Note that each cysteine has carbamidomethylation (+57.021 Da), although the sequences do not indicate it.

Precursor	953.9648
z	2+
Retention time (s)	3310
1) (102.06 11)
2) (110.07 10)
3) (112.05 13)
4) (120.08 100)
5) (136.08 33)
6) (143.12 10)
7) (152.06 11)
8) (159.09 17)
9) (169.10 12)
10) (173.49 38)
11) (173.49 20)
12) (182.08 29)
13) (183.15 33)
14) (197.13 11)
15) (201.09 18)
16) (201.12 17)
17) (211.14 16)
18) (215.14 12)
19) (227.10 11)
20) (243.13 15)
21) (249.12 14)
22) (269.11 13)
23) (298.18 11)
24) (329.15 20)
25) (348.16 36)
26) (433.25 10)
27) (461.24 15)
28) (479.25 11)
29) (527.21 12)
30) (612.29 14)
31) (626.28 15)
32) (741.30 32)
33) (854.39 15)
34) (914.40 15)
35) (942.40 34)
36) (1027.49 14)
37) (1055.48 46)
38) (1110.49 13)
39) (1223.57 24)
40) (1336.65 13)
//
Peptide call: IGDQEFDHLPALLEFY (prob. 90%)
Chemical formula: C90H127N19O27 | Monoisotopic mass: 1905.9149 Da | Backbone bonds with an ion: 6 of 15 | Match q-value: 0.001 | From protein: Crk-like protein (CRKL, P46109) | Organism: Homo sapiens
Fragment assignments: imm(E) 102.06, imm(H) 110.07, imm(F) 120.08, imm(Y) 136.08, a2 143.12, PA internal 169.10, y1 182.08, LP-CO internal 183.15, LP internal 211.14, LE-CO internal 215.14, LE internal 243.13, y2 329.15, b11^2+ 612.29, a8 914.40, b8 942.40, a9 1027.49, b9 1055.48, b11 1223.57, b12 1336.65

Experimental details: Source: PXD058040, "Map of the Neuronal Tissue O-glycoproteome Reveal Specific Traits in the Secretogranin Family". The biological source of the sample is Homo sapiens. The proteins were cleaved with trypsin. Recorded with HCD fragmentation (instrument: Orbitrap Fusion).